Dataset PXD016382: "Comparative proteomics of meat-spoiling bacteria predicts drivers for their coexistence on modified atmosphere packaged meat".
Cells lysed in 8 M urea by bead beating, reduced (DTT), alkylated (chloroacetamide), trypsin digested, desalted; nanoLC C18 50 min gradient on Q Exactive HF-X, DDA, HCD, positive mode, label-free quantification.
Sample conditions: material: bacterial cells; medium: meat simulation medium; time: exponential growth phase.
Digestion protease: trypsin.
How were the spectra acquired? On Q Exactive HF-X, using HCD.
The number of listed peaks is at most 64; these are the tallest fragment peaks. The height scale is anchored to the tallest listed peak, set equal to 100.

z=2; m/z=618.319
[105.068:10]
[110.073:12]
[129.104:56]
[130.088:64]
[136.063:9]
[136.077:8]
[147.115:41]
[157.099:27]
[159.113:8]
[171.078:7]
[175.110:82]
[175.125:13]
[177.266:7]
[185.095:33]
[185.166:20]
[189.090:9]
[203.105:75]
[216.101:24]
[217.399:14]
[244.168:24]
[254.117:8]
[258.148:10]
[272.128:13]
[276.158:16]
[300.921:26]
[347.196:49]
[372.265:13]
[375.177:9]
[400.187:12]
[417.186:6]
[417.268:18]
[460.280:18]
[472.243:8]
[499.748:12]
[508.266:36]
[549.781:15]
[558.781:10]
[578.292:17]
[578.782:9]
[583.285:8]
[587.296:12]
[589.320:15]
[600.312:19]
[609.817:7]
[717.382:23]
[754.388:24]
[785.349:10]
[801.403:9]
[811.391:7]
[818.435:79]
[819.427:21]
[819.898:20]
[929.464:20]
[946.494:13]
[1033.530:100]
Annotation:
147.12 → y1 +K
276.16 → y2 +E
347.20 → y3 +A
460.28 → y4 +I
589.32 → y5 +E
717.38 → y6 +Q
818.44 → y7 +T
946.49 → y8 +Q
1033.53 → y9 +S
203.11 → b2 +TT
129.10 → y1-H2O
130.09 → y1-NH3
258.15 → y2-H2O
801.40 → y7-NH3
929.46 → y8-NH3
508.27 → y9-H2O++
558.78 → y10-H2O++
185.10 → b2-H2O
272.13 → b3-H2O
400.19 → b4-H2O
175.11 → a2
171.08 → int TS-H2O
189.09 → int TS
216.10 → int SQ
472.24 → int TQEI
Interpretation: TTSQTQEIAEK [99%]
Modifications: none | Theoretical neutral mass: 1234.6041 Da | Cleavages seen: 9 of 10 | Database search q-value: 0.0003 | Source protein: Xylulose kinase (xylB, A0ABS7V0W3) | Location: 106-116 | Taxon: Leuconostoc gelidum | Neutral mass: 1234.623 Da